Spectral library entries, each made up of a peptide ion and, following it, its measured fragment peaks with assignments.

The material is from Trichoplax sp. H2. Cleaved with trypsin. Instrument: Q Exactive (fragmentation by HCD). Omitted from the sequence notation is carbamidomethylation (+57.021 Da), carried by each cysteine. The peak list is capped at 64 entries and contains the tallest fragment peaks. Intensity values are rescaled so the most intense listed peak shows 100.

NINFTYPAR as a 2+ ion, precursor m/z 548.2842
84.045 | 8.4
84.081 | 11.0
86.097 | 100.0 = imm L/I
86.101 | 2.0
87.056 | 7.7 = a1
88.040 | 16.3
96.493 | 1.5
96.754 | 1.7
96.759 | 2.5
101.071 | 3.2
102.055 | 3.1
110.072 | 6.1
120.081 | 55.3 = imm F
129.102 | 15.4
130.086 | 2.7
136.076 | 7.7 = imm Y
141.102 | 6.7
143.118 | 2.9
147.112 | 6.6
155.118 | 9.4
157.134 | 1.8
159.113 | 2.1
169.133 | 1.5
171.149 | 2.9
173.128 | 9.1
175.119 | 10.8 = y1
183.113 | 11.7
185.164 | 9.1
197.128 | 2.6
200.139 | 84.1 = a2
201.123 | 6.5
207.113 | 2.6
215.139 | 2.2
228.134 | 15.1 = b2
230.149 | 1.6
234.123 | 2.1 = int NF-CO
262.117 | 1.5 = int NF
267.148 | 10.2
295.145 | 2.4
325.146 | 1.7 = b3-NH3
326.180 | 5.5 = y3-NH3
342.176 | 5.9 = b3
343.210 | 9.5 = y3
345.156 | 1.9
402.056 | 1.5
465.688 | 1.8
467.757 | 1.6
472.285 | 2.0
506.274 | 6.1 = y4
554.782 | 2.1
582.245 | 1.8
607.321 | 14.9 = y5
654.334 | 2.1
654.835 | 2.6
667.309 | 1.9
672.369 | 5.6
695.331 | 1.5
754.387 | 11.9 = y6
801.406 | 5.5
818.451 | 1.6
851.397 | 2.1 = y7-NH3
868.429 | 26.9 = y7
881.638 | 1.6
991.504 | 2.2
Match probability: 0.99

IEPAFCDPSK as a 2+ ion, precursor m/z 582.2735
84.045 | 6.9 = imm E-H2O
84.081 | 8.7 = imm K-NH3
86.097 | 100.0 = imm L/I
87.056 | 6.8
96.755 | 31.6
97.077 | 5.1
108.098 | 5.3
120.081 | 12.5 = imm F
129.102 | 9.3 = y1-H2O
130.086 | 5.7 = y1-NH3
130.799 | 5.7
141.102 | 25.1 = int PA-CO
147.113 | 29.2 = y1
155.082 | 6.4
169.097 | 22.0 = int PA
215.138 | 50.9 = a2
220.286 | 5.5
243.134 | 29.3 = b2
307.141 | 10.7
316.164 | 6.5 = int PAF
331.197 | 54.7 = y3
406.214 | 6.7
461.208 | 37.8 = y8++
518.305 | 12.3
560.068 | 6.8
591.227 | 11.1
606.251 | 8.2 = y5
647.352 | 26.6
716.390 | 34.0
753.320 | 12.4 = y6
824.351 | 12.0 = y7
894.065 | 6.4
921.403 | 26.0 = y8
Match probability: 0.99

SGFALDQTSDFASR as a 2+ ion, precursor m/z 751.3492
114.051 | 5.1
120.081 | 100.0 = imm F
120.090 | 1.7
120.094 | 1.6
126.616 | 1.3
129.103 | 1.5
145.060 | 2.1 = b2
157.133 | 8.5 = int AL-CO
175.119 | 10.2 = y1
185.128 | 9.2 = int AL
191.117 | 2.6 = int FA-CO
205.097 | 2.0 = int GF
213.122 | 2.3
219.113 | 11.3 = int FA
229.117 | 1.6 = int LD
234.979 | 1.2
239.174 | 1.2
244.092 | 4.6 = int DQ
247.106 | 9.9
262.150 | 11.3 = y2
274.118 | 5.8 = b3-H2O
276.134 | 6.0 = int GFA
287.175 | 2.5
292.096 | 1.3
292.129 | 82.1 = b3
300.154 | 2.1 = int ALD
318.144 | 6.2
333.187 | 10.3 = y3
335.171 | 11.2 = a4
345.156 | 8.9 = b4-H2O
360.192 | 9.0
363.121 | 2.5
363.166 | 53.4 = b4
430.244 | 2.5
431.229 | 10.7
447.216 | 1.9
448.254 | 16.0 = a5
458.238 | 2.6 = b5-H2O
460.181 | 1.4
476.251 | 12.8 = b5
478.189 | 2.0
480.192 | 1.6
480.256 | 28.5 = y4
504.721 | 2.4 = y9-H2O++
573.267 | 1.8 = b6-H2O
591.278 | 4.8 = b6
595.281 | 10.6 = y5
682.314 | 26.6 = y6
719.332 | 1.6 = b7
765.354 | 1.5 = y7-H2O
783.362 | 36.0 = y7
893.402 | 5.4 = y8-H2O
894.394 | 10.4 = y8-NH3
911.257 | 1.9
911.421 | 32.6 = y8
1008.425 | 7.1
1026.447 | 84.8 = y9
1027.270 | 1.5
1121.509 | 4.6
1139.298 | 1.8
1139.531 | 38.0 = y10
1194.515 | 1.3
1210.567 | 19.6 = y11
1293.449 | 1.5
Match probability: 0.99

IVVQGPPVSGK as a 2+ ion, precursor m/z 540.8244
84.045 | 12.7 = imm Q-NH3
84.081 | 19.3 = imm K-NH3
86.097 | 100.0 = imm L/I
87.056 | 2.5
88.040 | 6.3
96.756 | 3.4
101.071 | 3.0 = imm Q
102.055 | 8.7
110.071 | 3.6
117.102 | 2.5
120.081 | 13.1
129.102 | 23.4 = y1-H2O
130.065 | 1.8
130.086 | 2.3 = y1-NH3
133.043 | 6.4
136.076 | 17.7
141.066 | 1.9
141.102 | 9.9
143.118 | 6.6
147.112 | 3.2 = y1
158.092 | 2.0
167.081 | 1.8
169.097 | 3.8
171.113 | 9.9
175.119 | 10.4
185.165 | 52.8 = a2
186.124 | 2.0 = y2-H2O
197.128 | 2.1 = int PV
199.144 | 2.7 = int VV
204.134 | 3.8 = y2
213.160 | 41.4 = b2
214.118 | 2.2
215.139 | 10.3
228.134 | 10.2 = int VQ
233.165 | 5.8
243.134 | 6.7
258.143 | 1.8
267.206 | 1.9
268.165 | 2.4
274.102 | 2.0
288.204 | 2.6
291.166 | 11.0 = y3
294.180 | 3.1 = int PPV
311.168 | 2.1
312.228 | 2.5 = b3
314.694 | 15.9
319.774 | 1.8
385.213 | 2.6 = y8++
389.252 | 2.2
416.257 | 1.9
434.750 | 3.3 = y9++
438.230 | 2.0
460.286 | 9.9
461.295 | 2.7
487.287 | 1.9 = y5
531.329 | 11.1
584.336 | 11.8 = y6
628.378 | 22.8
641.360 | 22.4 = y7
752.387 | 8.2 = y8-NH3
769.419 | 3.6 = y8
770.400 | 2.4
838.401 | 3.1
868.485 | 12.5 = y9
Match probability: 0.99

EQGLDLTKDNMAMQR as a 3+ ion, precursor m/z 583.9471
129.065 | 60.1
129.102 | 78.3
143.117 | 15.0
146.567 | 13.7
147.113 | 23.1
173.128 | 55.2
175.119 | 29.1 = y1
185.164 | 100.0
195.696 | 15.6
201.122 | 48.3
205.938 | 12.4
207.218 | 12.9
213.159 | 21.5
228.133 | 13.4
229.118 | 12.6
230.151 | 19.9
240.098 | 31.8 = b2-H2O
274.105 | 15.4
286.141 | 16.0 = int GLD
297.118 | 26.1 = b3-H2O
301.118 | 13.5
303.176 | 14.9 = y2
304.155 | 14.0
387.869 | 20.9
422.238 | 17.4
427.686 | 13.4
434.216 | 28.6 = y3
466.228 | 13.8
505.255 | 53.2 = y4
548.263 | 14.7
604.298 | 20.2 = y10++
661.815 | 51.8 = y11++
746.863 | 20.7 = y13++
768.471 | 19.2
865.366 | 26.9 = y7
892.477 | 14.8
921.455 | 16.6
954.536 | 67.3
967.449 | 24.8
1054.482 | 20.3
1299.537 | 16.7
Match probability: 0.99